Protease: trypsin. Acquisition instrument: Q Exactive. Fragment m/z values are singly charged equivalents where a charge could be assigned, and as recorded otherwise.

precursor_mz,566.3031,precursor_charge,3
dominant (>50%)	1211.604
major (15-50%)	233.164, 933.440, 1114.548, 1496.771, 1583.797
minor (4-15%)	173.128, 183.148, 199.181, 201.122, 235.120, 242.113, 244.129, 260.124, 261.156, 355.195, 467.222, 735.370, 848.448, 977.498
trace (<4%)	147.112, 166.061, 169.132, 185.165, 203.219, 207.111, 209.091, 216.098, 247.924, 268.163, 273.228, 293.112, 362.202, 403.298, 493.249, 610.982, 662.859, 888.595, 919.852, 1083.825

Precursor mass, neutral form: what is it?
The value is 1695.887 Da, the product of (m/z − 1.00728) and 3.

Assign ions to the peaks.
{"y1": 147.112, "a2": 173.128, "b2": 201.122, "int(TN)": 216.098, "int(PH)": 235.120, "int(SAT-H2O)": 242.113, "y2-NH3": 244.129, "int(SAT)": 260.124, "y2": 261.156, "b4-H2O": 355.195, "y3": 362.202, "y4": 493.249, "y11 2+": 662.859, "y6": 735.370, "y7": 848.448, "y8": 977.498, "y9": 1114.548, "y10": 1211.604, "y13": 1496.771, "y14": 1583.797}

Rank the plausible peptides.
ISATLPHEILEMTNK (near certain, 99%)

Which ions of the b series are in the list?
b2.

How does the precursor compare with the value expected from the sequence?
The computed m/z is 566.3028; the error is therefore +0.5 ppm.